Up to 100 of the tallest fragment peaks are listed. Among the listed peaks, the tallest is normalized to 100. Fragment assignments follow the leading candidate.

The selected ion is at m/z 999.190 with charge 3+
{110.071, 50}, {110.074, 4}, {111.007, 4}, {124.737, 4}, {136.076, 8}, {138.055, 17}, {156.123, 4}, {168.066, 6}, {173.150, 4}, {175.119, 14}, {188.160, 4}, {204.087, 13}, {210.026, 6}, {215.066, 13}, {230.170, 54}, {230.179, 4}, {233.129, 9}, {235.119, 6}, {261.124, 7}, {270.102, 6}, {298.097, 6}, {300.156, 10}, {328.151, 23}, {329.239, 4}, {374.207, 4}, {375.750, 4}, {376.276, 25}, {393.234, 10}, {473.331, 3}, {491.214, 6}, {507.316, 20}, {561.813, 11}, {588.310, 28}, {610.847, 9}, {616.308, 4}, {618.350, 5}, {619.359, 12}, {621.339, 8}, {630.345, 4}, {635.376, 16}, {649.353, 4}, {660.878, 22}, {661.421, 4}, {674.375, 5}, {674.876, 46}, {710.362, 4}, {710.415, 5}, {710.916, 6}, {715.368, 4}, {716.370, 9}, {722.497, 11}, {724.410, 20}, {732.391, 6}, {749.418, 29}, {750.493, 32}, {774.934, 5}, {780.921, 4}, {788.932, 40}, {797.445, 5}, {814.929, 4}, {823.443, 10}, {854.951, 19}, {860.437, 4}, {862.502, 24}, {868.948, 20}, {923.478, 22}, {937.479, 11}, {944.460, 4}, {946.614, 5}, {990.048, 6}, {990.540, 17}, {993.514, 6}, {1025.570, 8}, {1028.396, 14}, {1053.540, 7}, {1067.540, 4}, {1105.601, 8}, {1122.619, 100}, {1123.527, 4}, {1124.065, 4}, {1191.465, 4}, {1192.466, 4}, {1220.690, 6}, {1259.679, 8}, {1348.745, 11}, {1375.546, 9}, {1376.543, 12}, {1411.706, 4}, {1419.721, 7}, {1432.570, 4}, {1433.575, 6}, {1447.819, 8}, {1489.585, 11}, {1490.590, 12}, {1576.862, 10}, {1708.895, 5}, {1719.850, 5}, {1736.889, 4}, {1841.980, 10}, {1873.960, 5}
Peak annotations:
376.276 → y1
507.316 → y2
635.376 → y3
749.418 → y4
862.502 → y5
1025.570 → y6
1122.619 → y7
561.813 → y7^2+
1259.679 → y8
630.345 → y8^2+
1419.721 → y9
710.362 → y9^2+
393.234 → b1
750.493 → b2
375.750 → b2^2+
946.614 → b4
1220.690 → b6
610.847 → b6^2+
1348.745 → b7
674.876 → b7^2+
1447.819 → b8
724.410 → b8^2+
1576.862 → b9
788.932 → b9^2+
1736.889 → b10
868.948 → b10^2+
1873.960 → b11
937.479 → b11^2+
1067.540 → b13^2+
618.350 → y3-NH3
732.391 → y4-NH3
1105.601 → y7-NH3
1719.850 → b10-NH3
860.437 → b10-NH3^2+
722.497 → a2
1708.895 → a10
993.514 → parent-NH3^3+
233.129 → internal PY-CO
235.119 → internal HP
261.124 → internal PY
270.102 → internal C[+57.0215]H-CO
298.097 → internal C[+57.0215]H
374.207 → internal PYL
616.308 → internal PYLNQ
110.071 → imm H
136.076 → imm Y
230.170 → whole tag
Candidate: [+229.1629]-YK[+229.1629]PVC[+57.0215]NQVEC[+57.0215]HPYLNQMK[+229.1629]
Match probability: 99%
Modifications: a TMT 6/10/11-plex tag on the N-terminus, a TMT 6/10/11-plex tag on K2, carbamidomethylation on C5, carbamidomethylation on C10 and a TMT 6/10/11-plex tag on K18
Molecular formula: C124[13C]12H214N31[15N]3O35S3
Explained intensity: 61%
Bond coverage: 15 of 17
Protein's organism: Mus musculus
Precursor neutral mass: 2994.548 Da

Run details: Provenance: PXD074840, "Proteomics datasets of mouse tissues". This one is from Mus musculus. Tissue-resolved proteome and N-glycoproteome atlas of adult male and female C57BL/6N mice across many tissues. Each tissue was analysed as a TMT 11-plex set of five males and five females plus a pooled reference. Sample details: strain: C57BL/6N; sex: male and female mixed in TMT set. The protease used was trypsin. The measurements used Orbitrap Exploris 240 as the mass spectrometer and HCD for fragmentation.